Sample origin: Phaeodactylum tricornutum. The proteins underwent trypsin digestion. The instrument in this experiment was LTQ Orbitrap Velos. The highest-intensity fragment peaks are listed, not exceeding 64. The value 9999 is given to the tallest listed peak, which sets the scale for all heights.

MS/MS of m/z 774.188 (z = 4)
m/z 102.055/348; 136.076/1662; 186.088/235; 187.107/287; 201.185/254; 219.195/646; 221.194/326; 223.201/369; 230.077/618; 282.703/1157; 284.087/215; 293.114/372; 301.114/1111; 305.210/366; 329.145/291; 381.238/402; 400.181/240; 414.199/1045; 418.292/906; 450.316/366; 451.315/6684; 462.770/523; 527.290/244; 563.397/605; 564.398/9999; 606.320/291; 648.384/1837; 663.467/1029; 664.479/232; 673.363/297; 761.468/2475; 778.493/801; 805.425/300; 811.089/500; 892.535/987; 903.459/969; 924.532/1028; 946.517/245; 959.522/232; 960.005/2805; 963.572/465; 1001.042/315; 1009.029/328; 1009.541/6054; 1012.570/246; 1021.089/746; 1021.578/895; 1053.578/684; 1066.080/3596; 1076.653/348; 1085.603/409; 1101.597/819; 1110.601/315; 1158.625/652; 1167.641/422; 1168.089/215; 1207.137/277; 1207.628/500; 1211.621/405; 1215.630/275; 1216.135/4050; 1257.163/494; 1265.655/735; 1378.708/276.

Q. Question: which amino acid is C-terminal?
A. Lysine (K).

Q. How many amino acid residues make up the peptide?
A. Residue count: 22.

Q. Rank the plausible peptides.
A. (itraq8)-ITEIYEGTSEIQHLVIANDVLK(itraq8)
Posterior probability: 99%

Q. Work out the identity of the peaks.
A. 102.06: Imm-E; 136.08: Imm-Y; 186.09: int AN; 230.08: int ND; 282.70: y2(2+); 293.11: int YE; 301.11: int AND; 305.21: tag ion; 329.15: int NDV; 381.24: y4-NH3(2+); 400.18: int ANDV; 414.20: int IAND; 418.29: b1; 451.32: y1; 564.40: y2; 648.38: b3; 663.47: y3; 761.47: b4; 778.49: y4; 892.54: y5; 903.46: b13(2+); 924.53: b5; 960.01: b14(2+); 963.57: y6; 1009.54: b15(2+); 1012.57: y16-NH3(2+); 1021.09: y16(2+); 1053.58: b6; 1066.08: b16(2+); 1076.65: y7; 1085.60: y17(2+); 1101.60: b17(2+); 1110.60: b7; 1158.63: b18(2+); 1207.14: b19-H2O(2+); 1207.63: b19-NH3(2+); 1216.14: b19(2+); 1257.16: b20-NH3(2+); 1265.66: b20(2+)

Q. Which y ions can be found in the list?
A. y1, y2, y3, y4, y5, y6, y7, y16 and y17.

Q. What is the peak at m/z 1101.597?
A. Assignment for m/z 1101.597: b17(2+), i.e. the first 17 residues (ITEIYEGTSEIQHLVIA), charge 2+.

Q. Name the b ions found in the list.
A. b1, b3, b4, b5, b6, b7, b13, b14, b15, b16, b17, b18, b19 and b20.